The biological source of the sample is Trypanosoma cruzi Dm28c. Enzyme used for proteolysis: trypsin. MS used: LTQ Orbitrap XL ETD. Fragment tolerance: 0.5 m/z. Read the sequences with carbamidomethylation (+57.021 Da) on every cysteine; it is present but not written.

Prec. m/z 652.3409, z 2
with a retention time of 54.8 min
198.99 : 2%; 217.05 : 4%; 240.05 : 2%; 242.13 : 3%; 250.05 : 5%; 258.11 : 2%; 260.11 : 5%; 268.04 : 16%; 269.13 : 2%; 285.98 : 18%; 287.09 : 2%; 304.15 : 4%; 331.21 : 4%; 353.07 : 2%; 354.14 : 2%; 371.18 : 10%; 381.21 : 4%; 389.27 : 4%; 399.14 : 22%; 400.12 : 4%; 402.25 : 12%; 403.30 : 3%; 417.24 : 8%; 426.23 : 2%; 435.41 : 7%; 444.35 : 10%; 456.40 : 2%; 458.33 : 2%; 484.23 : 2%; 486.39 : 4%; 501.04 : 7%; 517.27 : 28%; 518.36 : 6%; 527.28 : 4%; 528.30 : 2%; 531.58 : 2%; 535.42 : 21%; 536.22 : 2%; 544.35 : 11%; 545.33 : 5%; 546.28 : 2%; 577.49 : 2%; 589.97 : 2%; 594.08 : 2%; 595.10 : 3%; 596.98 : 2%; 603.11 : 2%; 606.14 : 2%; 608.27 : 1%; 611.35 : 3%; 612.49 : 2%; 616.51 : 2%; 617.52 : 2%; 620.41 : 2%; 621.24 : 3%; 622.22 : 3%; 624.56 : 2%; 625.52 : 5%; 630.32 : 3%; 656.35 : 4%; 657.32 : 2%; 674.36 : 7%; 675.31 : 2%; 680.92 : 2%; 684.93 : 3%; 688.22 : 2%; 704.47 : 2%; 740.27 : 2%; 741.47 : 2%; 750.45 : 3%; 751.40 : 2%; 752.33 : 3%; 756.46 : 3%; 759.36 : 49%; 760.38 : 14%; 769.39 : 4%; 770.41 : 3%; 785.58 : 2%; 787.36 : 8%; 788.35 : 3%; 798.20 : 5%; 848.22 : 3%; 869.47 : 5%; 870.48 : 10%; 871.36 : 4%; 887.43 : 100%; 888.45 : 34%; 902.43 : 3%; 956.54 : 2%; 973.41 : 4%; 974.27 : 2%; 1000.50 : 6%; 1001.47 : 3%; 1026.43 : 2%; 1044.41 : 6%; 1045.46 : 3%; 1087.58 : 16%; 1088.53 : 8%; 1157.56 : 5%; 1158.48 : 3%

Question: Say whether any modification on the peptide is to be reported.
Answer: The answer is no.

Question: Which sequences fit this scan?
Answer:
1. DTSIQEIDAALK | 99%

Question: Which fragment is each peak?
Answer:
| m/z | ion |
|---|---|
| 217.05 | b2 |
| 242.13 | y2-H2O |
| 260.11 | y2 |
| 285.98 | b3-H2O |
| 304.15 | b3 |
| 331.21 | y3 |
| 371.18 | y7-H2O 2+ |
| 389.27 | a4 |
| 399.14 | b4-H2O |
| 400.12 | b4-H2O iso1 |
| 402.25 | y4 |
| 403.30 | y4 iso1 |
| 417.24 | b4 |
| 444.35 | y8 2+ |
| 517.27 | y5 |
| 518.36 | y5 iso1 |
| 527.28 | b5-H2O |
| 535.42 | y10-H2O 2+ |
| 544.35 | y10 2+ |
| 630.32 | y6 |
| 656.35 | b6-H2O |
| 674.36 | b6 |
| 675.31 | b6 iso1 |
| 759.36 | y7 |
| 760.38 | y7 iso1 |
| 769.39 | b7-H2O |
| 787.36 | b7 |
| 788.35 | b7 iso1 |
| 869.47 | y8-H2O |
| 870.48 | y8-NH3 |
| 871.36 | y8-NH3 iso1 |
| 887.43 | y8 |
| 888.45 | y8 iso1 |
| 902.43 | b8 |
| 973.41 | b9 |
| 974.27 | b9 iso1 |
| 1000.50 | y9 |
| 1001.47 | y9 iso1 |
| 1026.43 | b10-H2O |
| 1044.41 | b10 |
| 1045.46 | b10 iso1 |
| 1087.58 | y10 |
| 1088.53 | y10 iso1 |
| 1157.56 | b11 |
| 1158.48 | b11 iso1 |

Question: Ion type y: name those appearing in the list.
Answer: y2, y3, y4, y5, y6, y7, y8, y9 and y10.

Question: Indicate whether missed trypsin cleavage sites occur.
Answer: None present.

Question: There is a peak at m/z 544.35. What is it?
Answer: At m/z 544.35 the ion is y10 2+, which denotes the last 10 residues (SIQEIDAALK), charge 2+.